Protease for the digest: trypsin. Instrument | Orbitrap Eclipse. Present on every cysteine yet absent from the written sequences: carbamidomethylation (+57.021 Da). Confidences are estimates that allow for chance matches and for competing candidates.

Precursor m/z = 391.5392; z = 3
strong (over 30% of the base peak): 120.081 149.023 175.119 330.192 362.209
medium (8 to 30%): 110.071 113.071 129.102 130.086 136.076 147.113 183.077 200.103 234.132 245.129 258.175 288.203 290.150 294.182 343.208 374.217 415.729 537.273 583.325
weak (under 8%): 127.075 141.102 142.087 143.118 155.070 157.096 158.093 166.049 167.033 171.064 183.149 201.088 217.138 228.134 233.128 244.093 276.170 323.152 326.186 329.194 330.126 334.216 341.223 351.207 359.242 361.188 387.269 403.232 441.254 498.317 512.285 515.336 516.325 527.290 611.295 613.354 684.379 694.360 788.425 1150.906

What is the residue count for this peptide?
A total of 11 residues.

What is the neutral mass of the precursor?
First m/z − 1.00728, then × 3: 1171.596 Da.

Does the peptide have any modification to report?
No, there is none to report.

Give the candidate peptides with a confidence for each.
1. VGADEADALRR, almost certain

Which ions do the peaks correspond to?
175.119 y1+; 537.273 y10++; 129.102 a2+; 258.175 y4++; 415.729 y7++; 351.207 y6++; 158.093 y1-NH3+; 684.379 y6-NH3+; 515.336 y4+; 498.317 y4-NH3+; 228.134 b3+; 244.093 int GAD; 157.096 b2+

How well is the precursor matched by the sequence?
Calculated m/z: 391.5388; error: +1.0 ppm.